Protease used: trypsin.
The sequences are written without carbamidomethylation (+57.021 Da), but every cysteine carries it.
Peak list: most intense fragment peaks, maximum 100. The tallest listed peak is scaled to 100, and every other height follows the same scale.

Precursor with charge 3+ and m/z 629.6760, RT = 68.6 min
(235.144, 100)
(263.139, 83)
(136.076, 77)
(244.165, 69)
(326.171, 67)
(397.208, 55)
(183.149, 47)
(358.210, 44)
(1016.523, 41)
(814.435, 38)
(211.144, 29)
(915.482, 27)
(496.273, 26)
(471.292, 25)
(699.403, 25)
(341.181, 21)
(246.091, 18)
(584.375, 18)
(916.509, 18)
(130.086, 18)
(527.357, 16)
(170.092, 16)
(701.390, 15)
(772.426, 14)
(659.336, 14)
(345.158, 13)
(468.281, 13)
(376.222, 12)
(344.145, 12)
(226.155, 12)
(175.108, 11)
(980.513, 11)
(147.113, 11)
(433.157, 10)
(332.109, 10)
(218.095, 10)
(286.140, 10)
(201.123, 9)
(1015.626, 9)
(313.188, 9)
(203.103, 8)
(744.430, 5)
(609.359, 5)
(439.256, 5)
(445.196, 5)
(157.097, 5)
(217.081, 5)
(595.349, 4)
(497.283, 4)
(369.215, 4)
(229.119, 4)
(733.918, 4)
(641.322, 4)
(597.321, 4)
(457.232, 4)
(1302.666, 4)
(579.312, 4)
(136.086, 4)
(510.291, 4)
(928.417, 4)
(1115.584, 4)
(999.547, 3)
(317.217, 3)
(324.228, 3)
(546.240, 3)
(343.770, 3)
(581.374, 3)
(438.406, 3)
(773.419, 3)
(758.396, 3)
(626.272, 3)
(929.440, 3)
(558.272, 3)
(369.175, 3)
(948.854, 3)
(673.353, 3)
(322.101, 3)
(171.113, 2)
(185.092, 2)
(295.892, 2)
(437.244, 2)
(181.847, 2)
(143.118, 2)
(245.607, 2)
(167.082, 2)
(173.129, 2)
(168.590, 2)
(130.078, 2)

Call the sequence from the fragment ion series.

The precursor appears at m/z 629.6760 with charge 3+; its neutral mass is 1886.006 Da.

From the C-terminus, the y series, with water plus one proton (19.018) as its origin:
y1 147.113: +128.095 = K
y2 244.165: +97.052 = P
y3 358.210: +114.045 = N
y4 471.292: +113.082 = L/I
y5 584.375: +113.083 = L/I
y6 699.403: +115.028 = D
y7 814.435: +115.032 = D
y8 915.482: +101.047 = T
y9 1016.523: +101.041 = T
y10 1115.584: +99.061 = V
MH+ minus the last y ion: 771.43 = a gap, not read here

The b ions, taken from the N-terminus, build up from a proton (1.007):
b2 263.139: +262.132 = tentatively V + Y, order unknown
b3 376.222: +113.083 = L/I
b ion 701.390: +325.168 = a gap, not read here
b ion 772.426: +71.036 = A

That gives [262.132 Da]L[325.168 Da]AVTTDDLLNPK; these steps do not settle the rest. Mass does not tell L from I, so L stands for either.

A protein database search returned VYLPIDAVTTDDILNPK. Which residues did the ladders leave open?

The gap of 262.132 is VY, calculated 262.132.
The gap of 325.168 is PID, calculated 325.164.
Its calculated mass is 1886.004 Da, and the precursor gives 1886.006.

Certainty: confident, 99%
Marked peaks: 147.11 -> y1+, 244.17 -> y2+, 358.21 -> y3+, 471.29 -> y4+, 584.38 -> y5+, 699.40 -> y6+, 814.44 -> y7+, 915.48 -> y8+, 1016.52 -> y9+, 1115.58 -> y10+, 263.14 -> b2+, 376.22 -> b3+, 701.39 -> b6+, 772.43 -> b7+, 130.09 -> y1-NH3+, 226.16 -> y2-H2O+, 341.18 -> y3-NH3+, 235.14 -> a2+, 744.43 -> a7+, 143.12 -> int. AV-CO, 171.11 -> int. AV, 173.13 -> int. VT-CO, 175.11 -> int. TT-CO, 183.15 -> int. LP-CO, 185.09 -> int. TT-H2O, 201.12 -> int. VT, 203.10 -> int. TT, 211.14 -> int. LP, 217.08 -> int. TD, 229.12 -> int. ID, 286.14 -> int. DAV, 324.23 -> int. LPI, 326.17 -> int. PID, 332.11 -> int. TDD, 344.15 -> int. DDI, 397.21 -> int. PIDA, 433.16 -> int. TTDD, 439.26 -> int. LPID, 445.20 -> int. TDDI, 457.23 -> int. DDIL, 496.27 -> int. PIDAV, 597.32 -> int. PIDAVT, 136.08 -> imm Y